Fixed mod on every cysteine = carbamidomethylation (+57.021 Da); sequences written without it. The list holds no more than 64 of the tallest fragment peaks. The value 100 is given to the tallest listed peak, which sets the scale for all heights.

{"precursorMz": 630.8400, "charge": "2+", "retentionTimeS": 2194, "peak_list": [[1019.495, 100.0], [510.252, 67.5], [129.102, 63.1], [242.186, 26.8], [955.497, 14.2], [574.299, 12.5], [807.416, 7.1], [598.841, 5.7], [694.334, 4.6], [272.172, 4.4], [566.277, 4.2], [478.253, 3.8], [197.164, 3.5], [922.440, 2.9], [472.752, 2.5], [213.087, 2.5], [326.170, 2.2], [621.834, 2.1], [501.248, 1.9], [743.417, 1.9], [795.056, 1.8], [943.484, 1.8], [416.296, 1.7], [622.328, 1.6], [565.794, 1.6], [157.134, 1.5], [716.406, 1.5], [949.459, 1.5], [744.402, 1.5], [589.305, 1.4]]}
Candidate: IKPDLQFM[Oxidation]PR - 0.99
Precursor mass error: -3.3 ppm
Explained intensity: 76%
Protein match: Cadherin-8 (CDH8, P55286)
Fragment ions:
213.087: PD internal
242.186: b2
272.172: y2
326.170: PDL internal
478.253: y8-CH4SO 2+
501.248: y8-H2O 2+
510.252: y8 2+
566.277: y4
574.299: y9 2+
598.841: precursor-CH4SO 2+
621.834: precursor-H2O 2+
622.328: precursor-NH3 2+
694.334: y5
743.417: y6-CH4SO
807.416: y6
922.440: y7
955.497: y8-CH4SO
1019.495: y8

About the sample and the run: The material is from Homo sapiens. Fragmentation by HCD.